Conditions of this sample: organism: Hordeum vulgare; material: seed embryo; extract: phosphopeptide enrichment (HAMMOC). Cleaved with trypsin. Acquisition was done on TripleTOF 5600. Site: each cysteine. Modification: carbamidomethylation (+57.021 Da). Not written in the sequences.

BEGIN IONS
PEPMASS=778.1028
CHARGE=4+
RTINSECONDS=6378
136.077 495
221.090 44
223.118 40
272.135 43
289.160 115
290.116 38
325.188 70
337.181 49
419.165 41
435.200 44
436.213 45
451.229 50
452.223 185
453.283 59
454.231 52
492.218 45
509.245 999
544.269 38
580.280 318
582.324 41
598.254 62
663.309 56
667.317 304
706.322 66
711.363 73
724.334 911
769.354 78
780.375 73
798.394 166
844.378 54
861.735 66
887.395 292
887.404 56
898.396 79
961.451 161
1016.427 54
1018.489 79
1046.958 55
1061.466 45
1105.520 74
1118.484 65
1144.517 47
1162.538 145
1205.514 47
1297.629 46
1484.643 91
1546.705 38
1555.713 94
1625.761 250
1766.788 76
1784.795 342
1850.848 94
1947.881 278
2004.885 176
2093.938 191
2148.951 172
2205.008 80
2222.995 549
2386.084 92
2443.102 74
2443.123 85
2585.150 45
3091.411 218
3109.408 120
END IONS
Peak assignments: 289.160 y3 | 452.223 y4 | 509.245 y5 | 580.280 y6 | 667.317 y7 | 724.334 y8 | 887.404 y9 | 1016.427 y10 | 1484.643 y15 | 1784.795 y18 | 1947.881 y19 | 2004.885 y20 | 2148.951 y22 | 453.283 b4 | 582.324 b5 | 711.363 b6 | 798.394 b7 | 961.451 b8 | 1018.489 b9 | 1105.520 b10 | 1162.538 b11 | 663.309 b12^2 | 1625.761 b15 | 1850.848 b17 | 2093.938 b20 | 2222.995 b21 | 2386.084 b22 | 2443.102 b23 | 272.135 y3-NH3 | 435.200 y4-NH3 | 492.218 y5-NH3 | 706.322 y8-H2O | 1766.788 y18-H2O | 337.181 b3-NH3 | 780.375 b7-H2O | 1144.517 b11-H2O | 2205.008 b21-H2O | 3109.408 p | 325.188 int PQV | 454.231 int PQVE | 136.077 immonium Y
ID: KPQVEESYGSGYGSRPQGGEEYGSAGYGGR
How sure: 0.99
Modified residues: none
Mass error: +0.4 ppm
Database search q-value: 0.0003
Observed mass: 3108.382 Da
Residues whose order the peaks leave open: K1-V4, G13-R15, P16-Q17, G18-E20, G28-R30